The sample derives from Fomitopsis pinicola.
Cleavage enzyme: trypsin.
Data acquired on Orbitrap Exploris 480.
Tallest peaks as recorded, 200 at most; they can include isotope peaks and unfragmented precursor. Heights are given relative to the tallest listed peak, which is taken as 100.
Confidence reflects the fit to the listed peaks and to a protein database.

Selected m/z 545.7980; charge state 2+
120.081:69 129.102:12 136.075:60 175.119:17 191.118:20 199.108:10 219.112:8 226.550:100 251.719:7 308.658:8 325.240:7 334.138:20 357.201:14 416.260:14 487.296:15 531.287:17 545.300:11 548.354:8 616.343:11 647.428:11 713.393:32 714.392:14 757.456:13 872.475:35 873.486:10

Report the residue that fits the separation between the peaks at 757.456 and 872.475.
The observed gap, 115.019, agrees with the residue mass of aspartate (D), 115.027.

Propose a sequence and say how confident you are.
FADILDAVAR (prob. 99%)

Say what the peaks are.
175.119 y1
416.260 y4
531.287 y5
757.456 y7
872.475 y8
219.112 b2
334.138 b3
191.118 a2
120.081 imm. F
873.486 y8 isotope

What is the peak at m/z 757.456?
m/z 757.456 is y7: the last 7 residues (ILDAVAR), charge 1+.

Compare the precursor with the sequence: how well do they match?
Theory gives m/z 545.7982; the error is then -0.4 ppm.

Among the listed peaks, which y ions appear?
y1, y4, y5, y7 and y8.

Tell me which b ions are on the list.
b2 and b3.